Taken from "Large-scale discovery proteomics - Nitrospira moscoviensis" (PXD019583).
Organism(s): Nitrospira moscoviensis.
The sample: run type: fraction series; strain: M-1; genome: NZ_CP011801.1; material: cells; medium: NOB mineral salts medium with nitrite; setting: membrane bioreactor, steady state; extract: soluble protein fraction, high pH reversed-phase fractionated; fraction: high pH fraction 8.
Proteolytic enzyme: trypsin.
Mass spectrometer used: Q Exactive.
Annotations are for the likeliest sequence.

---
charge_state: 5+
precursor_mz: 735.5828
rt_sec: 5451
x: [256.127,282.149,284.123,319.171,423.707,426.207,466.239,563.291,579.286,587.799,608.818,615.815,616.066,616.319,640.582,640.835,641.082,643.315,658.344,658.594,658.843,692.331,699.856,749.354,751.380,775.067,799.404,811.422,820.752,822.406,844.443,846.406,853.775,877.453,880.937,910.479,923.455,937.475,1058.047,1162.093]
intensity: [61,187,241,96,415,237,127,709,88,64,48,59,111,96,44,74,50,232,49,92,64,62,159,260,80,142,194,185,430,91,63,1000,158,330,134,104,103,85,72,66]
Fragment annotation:
ion	m/z
y3	319.171
y4	466.239
y5	563.291
y5++	282.149
y6	692.331
y7	749.354
y8	846.406
y8++	423.707
b4	426.207
b8	822.406
b9	923.455
b11++	579.286
b12++	643.315
b13++	699.856
b15++	799.404
b16++	880.937
b17++	937.475
b19++	1058.047
b20+++	751.380
b21++	1162.093
b21+++	775.067
b22+++	820.752
b23+++	853.775
b24+++	877.453
b25+++	910.479
PGE internal	284.123
Likeliest peptide: RGPDGPIETPHQLAQYLLQHAHVAVVPGEPFGSR (confidence 0.99)
Formula: C165H253N49O47
Calculated monoisotopic mass: 3672.8913 Da
Mass error: -3.7 ppm
Bond coverage: 22 of 33
Organism: Nitrospira moscoviensis
Residues whose order the peaks leave open: R1-D4, G5-E8, P10-H11, A14-Q15, L18-Q19, G32-R34